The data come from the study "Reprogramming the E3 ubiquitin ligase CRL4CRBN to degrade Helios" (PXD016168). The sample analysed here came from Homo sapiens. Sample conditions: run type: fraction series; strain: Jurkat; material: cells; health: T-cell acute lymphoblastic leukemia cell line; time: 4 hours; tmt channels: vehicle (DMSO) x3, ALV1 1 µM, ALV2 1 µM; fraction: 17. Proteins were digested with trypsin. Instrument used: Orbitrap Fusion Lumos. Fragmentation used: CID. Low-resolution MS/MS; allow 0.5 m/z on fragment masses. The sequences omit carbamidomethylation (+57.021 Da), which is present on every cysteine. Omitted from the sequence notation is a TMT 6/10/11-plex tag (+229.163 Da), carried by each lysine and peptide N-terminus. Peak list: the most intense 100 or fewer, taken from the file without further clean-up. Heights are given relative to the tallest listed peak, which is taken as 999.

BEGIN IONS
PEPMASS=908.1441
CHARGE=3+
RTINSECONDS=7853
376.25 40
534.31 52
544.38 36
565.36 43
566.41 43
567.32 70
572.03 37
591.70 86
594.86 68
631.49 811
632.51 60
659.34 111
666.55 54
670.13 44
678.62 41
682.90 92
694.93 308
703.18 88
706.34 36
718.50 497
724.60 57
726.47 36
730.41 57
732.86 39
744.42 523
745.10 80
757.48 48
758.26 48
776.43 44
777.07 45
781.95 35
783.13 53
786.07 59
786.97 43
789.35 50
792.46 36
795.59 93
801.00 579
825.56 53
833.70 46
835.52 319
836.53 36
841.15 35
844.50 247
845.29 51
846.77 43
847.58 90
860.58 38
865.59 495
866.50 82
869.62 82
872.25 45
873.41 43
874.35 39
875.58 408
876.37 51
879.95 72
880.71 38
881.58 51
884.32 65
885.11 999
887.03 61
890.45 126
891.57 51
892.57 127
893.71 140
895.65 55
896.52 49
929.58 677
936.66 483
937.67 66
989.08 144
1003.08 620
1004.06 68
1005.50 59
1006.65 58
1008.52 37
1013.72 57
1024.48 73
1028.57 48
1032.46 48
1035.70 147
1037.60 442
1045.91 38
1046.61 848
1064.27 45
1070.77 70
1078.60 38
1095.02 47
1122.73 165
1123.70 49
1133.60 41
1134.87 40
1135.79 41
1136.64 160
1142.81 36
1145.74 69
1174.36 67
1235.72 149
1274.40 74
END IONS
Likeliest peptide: CTSSLEGHSEAVISVAFSPTGK, probability 99%
Formula: C112[13C]8H194N28[15N]2O39S
Precursor mass error: +2.0 ppm
Source protein: Notchless protein homolog 1 (NLE1, Q9NVX2)
Position in protein: 106-127
Precursor neutral mass: 2721.410 Da
Fragment annotation:
885.11 → b15-H2O^2
1046.61 → b18^2
631.49 → y4
929.58 → b16^2
1003.08 → b17^2
801.00 → b13^2
744.42 → b12^2
718.50 → y5
865.59 → y6
936.66 → y7
1037.60 → b18-H2O^2
835.52 → b14-H2O^2
694.93 → b11^2
844.50 → b14^2
1122.73 → y9
1136.64 → b20-H2O^2
1235.72 → y10
1035.70 → y8
890.45 → b6-NH3
659.34 → b10^2
847.58 → y6-H2O
866.50 → y6 isotope
937.67 → y7 isotope
632.51 → y4 isotope
891.57 → b6-NH3 isotope
1123.70 → y9 isotope